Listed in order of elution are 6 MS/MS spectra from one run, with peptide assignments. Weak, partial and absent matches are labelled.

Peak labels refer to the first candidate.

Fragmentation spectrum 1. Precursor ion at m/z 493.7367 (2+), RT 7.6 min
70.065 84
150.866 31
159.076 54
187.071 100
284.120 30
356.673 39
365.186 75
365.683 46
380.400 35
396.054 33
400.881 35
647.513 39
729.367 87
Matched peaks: 70.065 = imm(P), 159.076 = a2, 187.071 = b2, 356.673 = y7-NH3^2+, 365.186 = y7^2+, 729.367 = y7
Leading candidate: DAAPNANSAR
Est. probability: 60%

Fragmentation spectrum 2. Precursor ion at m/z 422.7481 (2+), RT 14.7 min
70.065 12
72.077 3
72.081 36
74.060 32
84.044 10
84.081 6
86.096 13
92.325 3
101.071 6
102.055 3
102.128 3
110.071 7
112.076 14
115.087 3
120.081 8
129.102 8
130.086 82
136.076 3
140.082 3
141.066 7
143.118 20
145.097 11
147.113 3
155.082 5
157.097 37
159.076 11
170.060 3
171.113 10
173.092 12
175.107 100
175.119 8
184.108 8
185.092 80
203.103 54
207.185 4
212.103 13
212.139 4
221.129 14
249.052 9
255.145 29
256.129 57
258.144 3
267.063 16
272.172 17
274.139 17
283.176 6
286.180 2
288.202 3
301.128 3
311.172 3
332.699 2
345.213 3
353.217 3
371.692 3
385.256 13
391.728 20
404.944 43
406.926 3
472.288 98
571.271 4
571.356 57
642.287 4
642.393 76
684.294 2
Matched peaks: 70.065 = imm(P), 72.081 = imm(V), 74.060 = a1, 86.096 = imm(L/I), 143.118 = int AV-CO, 145.097 = int TA-CO, 155.082 = int TA-H2O, 171.113 = int AV, 173.092 = int TA, 175.107 = a2, 175.119 = y1, 185.092 = b2-H2O, 203.103 = b2, 255.145 = y2-NH3, 256.129 = b3-H2O, 258.144 = int AVS, 272.172 = y2, 274.139 = b3, 286.180 = y5^2+, 385.256 = y3, 472.288 = y4, 571.356 = y5, 642.393 = y6
Leading candidate: TTAVSLPR
Est. probability: 99%
Order not fixed by the main ion series: none

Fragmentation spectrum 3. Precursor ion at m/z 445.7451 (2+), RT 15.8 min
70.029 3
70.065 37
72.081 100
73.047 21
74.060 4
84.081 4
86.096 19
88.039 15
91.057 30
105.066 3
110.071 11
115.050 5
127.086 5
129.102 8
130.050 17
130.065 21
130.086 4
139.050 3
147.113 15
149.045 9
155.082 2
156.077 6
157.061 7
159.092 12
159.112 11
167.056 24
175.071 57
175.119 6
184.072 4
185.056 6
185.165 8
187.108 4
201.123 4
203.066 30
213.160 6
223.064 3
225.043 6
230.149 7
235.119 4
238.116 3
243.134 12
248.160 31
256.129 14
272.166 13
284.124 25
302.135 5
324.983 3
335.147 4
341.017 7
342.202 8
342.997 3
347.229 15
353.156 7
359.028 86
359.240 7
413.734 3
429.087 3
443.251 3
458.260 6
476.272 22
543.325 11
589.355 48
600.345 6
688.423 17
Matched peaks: 72.081 = imm(V), 74.060 = imm(T), 84.081 = imm(K-NH3), 86.096 = imm(L/I), 88.039 = a1, 129.102 = y1-H2O, 130.086 = y1-NH3, 147.113 = y1, 159.112 = int SV-CO, 175.071 = a2, 185.056 = b2-H2O, 185.165 = int VL-CO, 187.108 = int SV, 201.123 = int VT, 203.066 = b2, 213.160 = int VL, 230.149 = y2-H2O, 243.134 = int LE, 248.160 = y2, 284.124 = b3-H2O, 302.135 = b3, 342.202 = int VLE, 347.229 = y3, 443.251 = int LEVT, 458.260 = y4-H2O, 476.272 = y4, 589.355 = y5, 688.423 = y6
Leading candidate: DSVLEVTK
Est. probability: 99%
Order not fixed by the main ion series: D1-S2
Looks chimeric with: SQHPTWGPSAIR (3+, m/z 446.23): 175.119 = y1, 353.156 = b3, 359.240 = y3, 543.325 = y5, 600.345 = y6

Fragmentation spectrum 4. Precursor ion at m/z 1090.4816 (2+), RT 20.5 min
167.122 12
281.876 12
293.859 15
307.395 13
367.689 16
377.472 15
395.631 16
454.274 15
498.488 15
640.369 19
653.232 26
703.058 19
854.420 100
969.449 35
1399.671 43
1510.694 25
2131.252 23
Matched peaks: 653.232 = b5, 854.420 = y8, 969.449 = y9, 1399.671 = y13, 1510.694 = y14-NH3
Leading candidate: SC(+57.02)YNQQGPLYDPSVSSSYK
Est. probability: 60%

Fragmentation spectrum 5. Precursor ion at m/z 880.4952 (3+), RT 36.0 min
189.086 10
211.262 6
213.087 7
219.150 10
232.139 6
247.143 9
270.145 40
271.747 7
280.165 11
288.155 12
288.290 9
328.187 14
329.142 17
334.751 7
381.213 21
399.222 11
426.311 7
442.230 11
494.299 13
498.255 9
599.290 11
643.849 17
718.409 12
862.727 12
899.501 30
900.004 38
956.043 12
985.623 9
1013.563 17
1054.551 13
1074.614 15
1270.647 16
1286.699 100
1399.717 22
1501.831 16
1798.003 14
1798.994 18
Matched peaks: 189.086 = b2, 213.087 = int PD, 270.145 = b3-H2O, 288.155 = b3, 328.187 = int VLD, 399.222 = int PSIT, 442.230 = int LDVN, 498.255 = b5-H2O, 643.849 = y11^2+, 718.409 = y6, 899.501 = y16^2+, 900.004 = y16^2+ 13C, 956.043 = y17^2+, 1074.614 = y9, 1286.699 = y11, 1798.003 = y16, 1798.994 = y16 13C
Leading candidate: TSVLDVNLPSITIPDLKDEVTLTR
Est. probability: 90%
Order not fixed by the main ion series: T1-S2, L4-N7, P9-I13, P14-D15, L16-D18, E19-R24

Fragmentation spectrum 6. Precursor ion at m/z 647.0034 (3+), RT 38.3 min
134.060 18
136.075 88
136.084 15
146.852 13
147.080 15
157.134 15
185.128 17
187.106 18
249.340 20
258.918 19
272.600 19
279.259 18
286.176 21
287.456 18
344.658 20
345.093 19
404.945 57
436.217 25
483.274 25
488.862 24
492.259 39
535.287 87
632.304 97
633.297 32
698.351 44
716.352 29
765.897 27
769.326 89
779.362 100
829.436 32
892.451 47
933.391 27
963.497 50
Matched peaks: 136.075 = imm(Y), 157.134 = int AL-CO, 185.128 = int AL, 436.217 = b4-H2O, 535.287 = b5-H2O, 632.304 = y5, 698.351 = b6-H2O, 716.352 = b6, 779.362 = y6, 829.436 = b7, 892.451 = y7, 963.497 = y8
Leading candidate: EPLNVYLFALFNENQK
Est. probability: 90%
Order not fixed by the main ion series: E1-Y6, N12-K16

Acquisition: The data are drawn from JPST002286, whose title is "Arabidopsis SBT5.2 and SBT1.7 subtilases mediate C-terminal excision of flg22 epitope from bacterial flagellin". The sample: organism: Arabidopsis thaliana; strain: Columbia; material: native 2D gel piece of submerged culture medium; genotype: wild type; medium: B5 liquid medium with 1% sucrose; extract: in-gel Lys-C/trypsin digest. The digest was prepared with trypsin. Tandem mass spectra were obtained on Q Exactive by means of HCD fragmentation.